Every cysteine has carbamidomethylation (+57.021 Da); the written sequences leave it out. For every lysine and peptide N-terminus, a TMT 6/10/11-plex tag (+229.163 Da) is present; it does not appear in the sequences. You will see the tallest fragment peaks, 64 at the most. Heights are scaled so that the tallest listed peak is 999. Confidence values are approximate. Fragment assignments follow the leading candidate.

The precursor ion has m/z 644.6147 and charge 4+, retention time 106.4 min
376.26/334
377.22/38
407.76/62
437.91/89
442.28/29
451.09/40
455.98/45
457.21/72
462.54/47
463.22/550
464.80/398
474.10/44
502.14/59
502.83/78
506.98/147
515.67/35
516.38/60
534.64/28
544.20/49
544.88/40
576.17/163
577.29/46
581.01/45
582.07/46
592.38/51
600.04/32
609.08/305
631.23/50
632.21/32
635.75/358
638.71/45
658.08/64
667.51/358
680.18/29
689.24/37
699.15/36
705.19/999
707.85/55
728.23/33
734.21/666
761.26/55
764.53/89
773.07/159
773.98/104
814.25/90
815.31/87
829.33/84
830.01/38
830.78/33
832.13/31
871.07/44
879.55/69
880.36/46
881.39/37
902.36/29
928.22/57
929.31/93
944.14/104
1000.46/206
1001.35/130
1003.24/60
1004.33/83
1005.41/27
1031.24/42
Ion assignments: y1 +K = 376.26, y2 +S = 463.22, y3 +L = 576.17, b2 +NL = 457.21, b4 +PL = 667.51, b5 +F = 814.25, b9^2+ = 609.08, b12^2+ +AQE = 773.07, b15^2+ +LTQ = 944.14, b16^2+ +I = 1000.46, y1 isotope = 377.22, y3 isotope = 577.29
Peptide candidates: {"NLPLFSEGEAQELTQILSK": 0.99}
Modifications: only the fixed ones
Formula: C110[13C]8H193N25[15N]2O36
Calculated monoisotopic mass: 2574.4311 Da
Mass error: -0.5 ppm
Backbone bonds with an ion: 9 of 18
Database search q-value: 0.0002
Neutral mass: 2574.430 Da
Order not shown by the fragments: N1-L2, P3-L4, S6-E9, A10-E12, L13-Q15

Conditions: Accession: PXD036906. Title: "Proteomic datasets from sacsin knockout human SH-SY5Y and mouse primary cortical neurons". The biological source of the sample is Mus musculus. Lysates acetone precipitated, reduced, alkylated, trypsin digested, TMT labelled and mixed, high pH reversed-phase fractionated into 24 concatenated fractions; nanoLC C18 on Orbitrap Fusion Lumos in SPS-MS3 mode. For digestion, trypsin was used. Peptides were fragmented with CID. Low-resolution MS/MS; allow 0.5 m/z on fragment masses.